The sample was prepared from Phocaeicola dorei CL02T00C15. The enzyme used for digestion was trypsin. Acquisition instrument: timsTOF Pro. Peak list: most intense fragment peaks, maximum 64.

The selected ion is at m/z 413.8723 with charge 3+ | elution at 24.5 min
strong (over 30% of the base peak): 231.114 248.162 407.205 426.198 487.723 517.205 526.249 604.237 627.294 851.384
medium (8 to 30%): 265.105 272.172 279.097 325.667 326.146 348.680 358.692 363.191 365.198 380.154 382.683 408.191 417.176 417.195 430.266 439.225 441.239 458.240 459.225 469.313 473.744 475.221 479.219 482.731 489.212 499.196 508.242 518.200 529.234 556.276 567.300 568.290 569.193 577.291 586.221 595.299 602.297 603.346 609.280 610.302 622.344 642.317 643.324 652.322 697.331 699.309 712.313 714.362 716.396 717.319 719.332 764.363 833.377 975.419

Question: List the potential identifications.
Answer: QFISHTYDTK (99%)

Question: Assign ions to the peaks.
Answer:
y2: 248.162
y3: 363.191
y4: 526.249
y5: 627.294
y6: 764.363
y6++: 382.683
y7: 851.384
y7++: 426.198
y8++: 482.731
y9++: 556.276
b6: 714.362
y4-H2O: 508.242
y5-H2O: 609.280
y7-H2O: 833.377
y7-H2O++: 417.195
y8-H2O++: 473.744
b4-H2O: 458.240
b4-NH3: 459.225
b5-H2O: 595.299
b6-NH3: 697.331
b6-H2O++: 348.680
b8-NH3: 975.419
b8-H2O++: 487.723
p-NH3+++: 408.191
internal YD: 279.097
internal SHT: 326.146
internal SHTY: 489.212
internal HTYD: 517.205

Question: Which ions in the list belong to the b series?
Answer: b6.

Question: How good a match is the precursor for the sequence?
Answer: Expected m/z 413.8717; deviation +1.5 ppm.